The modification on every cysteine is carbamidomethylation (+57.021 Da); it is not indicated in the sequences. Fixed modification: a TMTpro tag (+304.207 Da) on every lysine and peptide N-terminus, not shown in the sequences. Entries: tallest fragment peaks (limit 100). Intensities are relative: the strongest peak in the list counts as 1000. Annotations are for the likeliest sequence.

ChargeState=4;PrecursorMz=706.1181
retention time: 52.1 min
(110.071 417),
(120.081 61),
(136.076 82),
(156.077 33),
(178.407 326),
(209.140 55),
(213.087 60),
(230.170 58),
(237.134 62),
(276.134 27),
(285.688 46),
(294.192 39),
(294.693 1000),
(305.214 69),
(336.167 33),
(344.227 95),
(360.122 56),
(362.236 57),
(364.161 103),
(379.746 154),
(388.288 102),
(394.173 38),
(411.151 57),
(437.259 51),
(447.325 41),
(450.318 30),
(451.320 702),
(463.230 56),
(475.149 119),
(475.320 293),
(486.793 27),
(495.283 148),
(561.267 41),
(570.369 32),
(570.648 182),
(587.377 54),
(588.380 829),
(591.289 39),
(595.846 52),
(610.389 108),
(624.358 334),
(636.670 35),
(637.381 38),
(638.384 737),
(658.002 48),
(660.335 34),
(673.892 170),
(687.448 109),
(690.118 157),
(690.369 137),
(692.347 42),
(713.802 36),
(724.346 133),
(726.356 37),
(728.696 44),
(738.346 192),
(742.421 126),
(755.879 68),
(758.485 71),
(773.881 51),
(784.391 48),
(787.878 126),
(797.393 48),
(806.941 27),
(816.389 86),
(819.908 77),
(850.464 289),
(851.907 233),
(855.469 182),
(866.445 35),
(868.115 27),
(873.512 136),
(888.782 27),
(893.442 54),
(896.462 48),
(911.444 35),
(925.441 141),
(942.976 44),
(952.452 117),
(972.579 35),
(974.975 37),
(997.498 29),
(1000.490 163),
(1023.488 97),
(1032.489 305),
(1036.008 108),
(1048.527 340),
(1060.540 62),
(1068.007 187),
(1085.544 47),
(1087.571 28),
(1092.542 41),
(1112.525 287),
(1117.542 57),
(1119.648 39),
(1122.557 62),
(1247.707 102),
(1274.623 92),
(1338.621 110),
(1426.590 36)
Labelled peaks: y1 at 451.320; y2 at 588.380; y2++ at 294.693; y3 at 687.448; y3++ at 344.227; y4 at 758.485; y4++ at 379.746; y5 at 873.512; y5++ at 437.259; y6 at 972.579; y6++ at 486.793; y7 at 1119.648; y8++ at 595.846; y9 at 1247.707; y9++ at 624.358; y10++ at 673.892; y11++ at 742.421; y11+++ at 495.283; y12++ at 806.941; y13++ at 855.469; y13+++ at 570.648; y15+++ at 658.002; y17++ at 1092.542; y17+++ at 728.696; b1 at 362.236; b2 at 475.320; b3 at 638.384; b5 at 850.464; b6 at 997.498; b7 at 1112.525; b9 at 1338.621; b10++ at 738.346; b11++ at 787.878; b12++ at 816.389; b13++ at 851.907; b14++ at 925.441; b15++ at 974.975; b16++ at 1032.489; b17++ at 1068.007; b18++ at 1117.542; y2-H2O at 570.369; y17-CH4SO++ at 1060.540; b7-CH4SO at 1048.527; b9-CH4SO at 1274.623; b16-H2O++ at 1023.488; a2 at 447.325; a3 at 610.389; precursor-CH4SO++++ at 690.118; int(HV-CO) at 209.140; int(PD) at 213.087; int(HV) at 237.134; int(GAF) at 276.134; int(PDM(ox)) at 360.122; int(PEH) at 364.161; int(PEHV) at 463.230; int(PDM(ox)D) at 475.149; int(PEHVGA) at 591.289; imm. H at 110.071; imm. F at 120.081; imm. Y at 136.076; tag ion at 305.214; precursor-CH4SO++++ iso1 at 690.369
Putative peptide: GLYPDM(ox)DPEHVGAFVDAVHK - 99%
PTMs: oxidation on M6 | Elemental formula: C115[13C]14H195N27[15N]4O37S | Mass error: +1.1 ppm | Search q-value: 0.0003 | Neutral mass: 2820.443 Da | Specificity: one end was not made by the enzyme | Order not shown by the fragments: P4-D5

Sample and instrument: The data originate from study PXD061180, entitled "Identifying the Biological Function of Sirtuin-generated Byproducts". Sample organism: Homo sapiens. Experimental condition: strain: HCT116; material: cell lysate; extract: soluble fraction after 48-58 °C heat gradient; multiplexed treatments: water control, O-acetyl-ADP-ribose, ADP-ribose, nicotinamide, NAD, AMP (1 mM each). Digestion: trypsin. The peptide ions were fragmented by HCD; the mass spectrometer was Orbitrap Fusion Lumos.